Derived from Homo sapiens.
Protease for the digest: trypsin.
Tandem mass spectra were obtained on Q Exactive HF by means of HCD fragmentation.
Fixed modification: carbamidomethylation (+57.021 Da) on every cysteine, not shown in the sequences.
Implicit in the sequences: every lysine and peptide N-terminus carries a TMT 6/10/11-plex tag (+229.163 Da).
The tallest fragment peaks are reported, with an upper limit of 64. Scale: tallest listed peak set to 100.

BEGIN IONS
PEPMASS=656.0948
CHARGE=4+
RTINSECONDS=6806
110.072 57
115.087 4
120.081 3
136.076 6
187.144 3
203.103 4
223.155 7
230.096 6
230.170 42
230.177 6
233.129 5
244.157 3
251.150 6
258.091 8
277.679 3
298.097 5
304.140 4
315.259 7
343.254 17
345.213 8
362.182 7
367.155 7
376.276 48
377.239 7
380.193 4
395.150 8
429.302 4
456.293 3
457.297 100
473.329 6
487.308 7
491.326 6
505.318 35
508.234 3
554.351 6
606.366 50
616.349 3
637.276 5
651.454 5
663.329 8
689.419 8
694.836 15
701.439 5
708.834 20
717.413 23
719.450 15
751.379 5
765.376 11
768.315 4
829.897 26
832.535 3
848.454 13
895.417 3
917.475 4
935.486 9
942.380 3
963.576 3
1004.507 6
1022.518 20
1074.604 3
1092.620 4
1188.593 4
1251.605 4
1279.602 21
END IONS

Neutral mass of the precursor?
It is 2620.350 Da, since (m/z − 1.00728) × 4 gives that value.

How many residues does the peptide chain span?
It has 18 residues.

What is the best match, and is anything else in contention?
* INPYMSSPCHIEMILTEK, 99%

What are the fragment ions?
457.297 b2
110.072 H immonium
606.366 y3
376.276 y1
230.170 whole tag
505.318 y2
829.897 b12++
717.413 b4
1279.602 b9
708.834 b10++
1022.518 b7
343.254 b1
719.450 y4
848.454 b5
765.376 b11++
935.486 b6
395.150 int(PCH)
689.419 a4
258.091 int(PC)
315.259 a1
487.308 y2-H2O
362.182 int(HIE-H2O)
223.155 int(HI-CO)
136.076 Y immonium
1004.507 b7-H2O
230.096 int(PC-CO)
251.150 int(HI)
554.351 b3
701.439 y4-H2O
637.276 int(PCHIE)
298.097 int(CH)
429.302 a2
917.475 b6-H2O
1251.605 a9
1092.620 y7
768.315 int(PCHIEM)
380.193 int(HIE)
244.157 y2-H2O++
895.417 b13++
832.535 y5
508.234 int(PCHI)
963.576 y6
1074.604 y7-H2O